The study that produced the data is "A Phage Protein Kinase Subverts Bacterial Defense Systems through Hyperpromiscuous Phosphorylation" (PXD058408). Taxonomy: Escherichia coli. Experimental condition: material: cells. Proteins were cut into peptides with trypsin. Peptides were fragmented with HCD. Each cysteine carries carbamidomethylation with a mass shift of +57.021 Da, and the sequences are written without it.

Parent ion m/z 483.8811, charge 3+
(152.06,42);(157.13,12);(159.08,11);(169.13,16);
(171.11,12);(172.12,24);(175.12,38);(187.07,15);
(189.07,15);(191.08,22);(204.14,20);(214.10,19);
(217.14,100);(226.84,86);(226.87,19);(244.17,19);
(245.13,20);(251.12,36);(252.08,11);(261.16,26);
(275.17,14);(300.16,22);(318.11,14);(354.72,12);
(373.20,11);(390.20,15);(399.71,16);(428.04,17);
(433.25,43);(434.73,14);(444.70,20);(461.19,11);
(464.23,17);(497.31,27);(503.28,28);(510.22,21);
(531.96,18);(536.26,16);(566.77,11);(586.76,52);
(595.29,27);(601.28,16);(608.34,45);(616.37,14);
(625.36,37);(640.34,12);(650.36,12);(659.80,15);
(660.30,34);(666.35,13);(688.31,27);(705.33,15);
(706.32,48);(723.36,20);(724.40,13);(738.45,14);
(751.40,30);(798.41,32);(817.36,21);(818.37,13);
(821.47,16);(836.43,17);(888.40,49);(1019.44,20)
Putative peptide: MGELMAESHASMR, 99%
Chemical formula: C57H96N18O20S3
Error: +0.3 ppm
Matched intensity: 19%
Cleavages seen: 10 of 12
Source protein: Galactokinase (galK, P0A6T4)
Protein positions: 290-302
Order not shown by the fragments: A10-M12
Fragment assignments: 175.12 is y1; 464.23 is y4; 601.28 is y5; 688.31 is y6; 817.36 is y7; 888.40 is y8; 444.70 is y8(2+); 1019.44 is y9; 510.22 is y9(2+); 566.77 is y10(2+); 659.80 is y12(2+); 189.07 is b2; 318.11 is b3